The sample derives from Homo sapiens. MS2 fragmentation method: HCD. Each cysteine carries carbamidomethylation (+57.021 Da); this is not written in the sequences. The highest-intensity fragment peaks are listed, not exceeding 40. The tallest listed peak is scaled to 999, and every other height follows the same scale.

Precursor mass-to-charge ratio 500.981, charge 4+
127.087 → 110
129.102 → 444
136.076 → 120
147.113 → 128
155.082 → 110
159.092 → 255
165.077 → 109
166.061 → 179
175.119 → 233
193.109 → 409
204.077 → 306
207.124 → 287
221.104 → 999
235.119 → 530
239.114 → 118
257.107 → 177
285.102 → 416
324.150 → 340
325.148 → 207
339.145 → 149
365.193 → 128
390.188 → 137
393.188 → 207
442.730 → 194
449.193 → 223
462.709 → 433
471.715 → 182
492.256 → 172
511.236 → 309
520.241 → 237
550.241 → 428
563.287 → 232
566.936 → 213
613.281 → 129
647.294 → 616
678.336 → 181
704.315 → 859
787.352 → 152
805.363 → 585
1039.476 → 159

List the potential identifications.
M(ox)HPGTHVWPHTGPTNCR, near certain, 99%

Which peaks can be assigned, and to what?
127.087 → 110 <internal-PG-CO>
129.102 → 444 <unassigned>
136.076 → 120 <unassigned>
147.113 → 128 <unassigned>
155.082 → 110 <internal-PG>
159.092 → 255 <immonium W>
165.077 → 109 <unassigned>
166.061 → 179 <unassigned>
175.119 → 233 <y1>
193.109 → 409 <unassigned>
204.077 → 306 <unassigned>
207.124 → 287 <internal-HP-CO>
221.104 → 999 <b2-CH4SO>
235.119 → 530 <internal-HP>
239.114 → 118 <internal-TH>
257.107 → 177 <a2>
285.102 → 416 <b2>
324.150 → 340 <y5++>
325.148 → 207 <unassigned>
339.145 → 149 <b6++>
365.193 → 128 <unassigned>
390.188 → 137 <unassigned>
393.188 → 207 <internal-HPGT>
442.730 → 194 <unassigned>
449.193 → 223 <y3>
462.709 → 433 <y8-H2O++>
471.715 → 182 <y8++>
492.256 → 172 <internal-PGTHV>
511.236 → 309 <y9-H2O++>
520.241 → 237 <y9++>
550.241 → 428 <y4>
563.287 → 232 <unassigned>
566.936 → 213 <unassigned>
613.281 → 129 <y10++>
647.294 → 616 <y5>
678.336 → 181 <internal-PGTHVW>
704.315 → 859 <y6>
787.352 → 152 <y7-H2O>
805.363 → 585 <y7>
1039.476 → 159 <y9>

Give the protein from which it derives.
Aspartyl/asparaginyl beta-hydroxylase (ASPH, Q12797), residues 670 to 686.

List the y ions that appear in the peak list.
y1, y3, y4, y5, y6, y7, y8, y9 and y10.

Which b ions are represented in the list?
b2 and b6.

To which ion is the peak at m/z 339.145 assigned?
m/z 339.145 is assigned as b6++, that is, the first 6 residues (MHPGTH), charge 2+.